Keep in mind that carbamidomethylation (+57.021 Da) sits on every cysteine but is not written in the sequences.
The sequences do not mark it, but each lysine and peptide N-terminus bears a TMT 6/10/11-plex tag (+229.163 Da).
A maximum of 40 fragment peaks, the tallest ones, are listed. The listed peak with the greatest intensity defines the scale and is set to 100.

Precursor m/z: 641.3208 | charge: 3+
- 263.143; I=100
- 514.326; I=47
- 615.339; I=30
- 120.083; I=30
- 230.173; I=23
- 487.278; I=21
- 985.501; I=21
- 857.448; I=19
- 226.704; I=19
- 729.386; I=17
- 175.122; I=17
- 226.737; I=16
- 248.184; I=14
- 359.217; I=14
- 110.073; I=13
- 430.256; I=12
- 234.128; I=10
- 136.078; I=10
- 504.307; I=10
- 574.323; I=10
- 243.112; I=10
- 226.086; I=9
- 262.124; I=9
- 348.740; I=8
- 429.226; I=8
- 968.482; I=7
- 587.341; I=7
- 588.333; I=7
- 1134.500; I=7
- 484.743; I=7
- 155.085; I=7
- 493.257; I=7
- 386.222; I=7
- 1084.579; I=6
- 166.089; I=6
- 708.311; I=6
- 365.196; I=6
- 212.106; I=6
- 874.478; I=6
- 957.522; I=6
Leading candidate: EAGQNQQVQNFGEPF (prob. 99%)
Theoretical neutral mass: 1920.9169 Da | Precursor error: +12.3 ppm | Share of listed intensity explained: 59% | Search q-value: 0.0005 | Precursor neutral mass: 1920.941 Da | Termini: one end was not made by the enzyme
Assigned peaks: Imm-F at 120.083; y1 at 166.089; cleaved tag at 230.173; int. NF-28 at 234.128; int. QN at 243.112; int. NF at 262.124; y2 at 263.143; b1 at 359.217; b2 at 430.256; b3 at 487.278; a4 at 587.341; b4 at 615.339; b5 at 729.386; b6 at 857.448; a7 at 957.522; b7-17 at 968.482; b7 at 985.501; b8 at 1084.579

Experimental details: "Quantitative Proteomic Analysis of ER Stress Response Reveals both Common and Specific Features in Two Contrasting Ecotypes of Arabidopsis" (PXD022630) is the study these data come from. Sample: Arabidopsis thaliana. Sample conditions: material: whole seedlings. The digest was prepared with trypsin. The instrument in this experiment was Q Exactive; ions were fragmented by HCD.